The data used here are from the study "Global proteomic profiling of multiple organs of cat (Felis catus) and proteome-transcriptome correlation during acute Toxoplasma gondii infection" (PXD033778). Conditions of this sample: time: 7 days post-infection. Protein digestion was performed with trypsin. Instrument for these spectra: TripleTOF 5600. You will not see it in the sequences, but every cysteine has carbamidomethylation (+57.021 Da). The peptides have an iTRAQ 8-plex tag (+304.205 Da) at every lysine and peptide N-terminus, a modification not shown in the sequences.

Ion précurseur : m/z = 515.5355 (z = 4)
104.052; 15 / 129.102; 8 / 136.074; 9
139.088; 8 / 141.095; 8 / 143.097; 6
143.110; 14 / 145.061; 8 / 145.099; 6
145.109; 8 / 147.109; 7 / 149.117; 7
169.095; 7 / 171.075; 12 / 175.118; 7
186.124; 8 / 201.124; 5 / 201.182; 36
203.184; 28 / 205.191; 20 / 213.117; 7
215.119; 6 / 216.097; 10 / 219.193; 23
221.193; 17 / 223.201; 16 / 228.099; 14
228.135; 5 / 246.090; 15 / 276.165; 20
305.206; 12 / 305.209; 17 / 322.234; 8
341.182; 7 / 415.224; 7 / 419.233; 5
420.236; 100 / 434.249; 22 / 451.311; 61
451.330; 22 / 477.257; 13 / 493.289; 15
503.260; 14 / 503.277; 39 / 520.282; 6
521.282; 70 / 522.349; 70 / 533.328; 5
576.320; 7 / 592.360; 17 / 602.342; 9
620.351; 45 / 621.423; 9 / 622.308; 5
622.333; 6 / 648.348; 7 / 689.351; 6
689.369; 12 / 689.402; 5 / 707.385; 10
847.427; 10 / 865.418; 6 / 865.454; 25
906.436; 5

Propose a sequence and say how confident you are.
DTVSTGLSGAMNVAK, almost certain

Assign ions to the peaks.
b1 at 420.236, b2 at 521.282, y2 at 522.349, y1 at 451.311, b3 at 620.351, b2-H2O at 503.277, b6 at 865.454, tag ion at 305.209, a3 at 592.360, imm. M at 104.052, internal MN at 246.090, a2 at 493.289, b4-H2O at 689.369, b4 at 707.385, b6-H2O at 847.427, internal SGA at 216.097, b3-H2O at 602.342, y3 at 621.423, internal SG at 145.061

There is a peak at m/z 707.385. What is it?
The ion b4 accounts for m/z 707.385: the first 4 residues (DTVS), charge 1+.

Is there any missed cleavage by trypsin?
Count: 0.

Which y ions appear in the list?
y1, y2 and y3.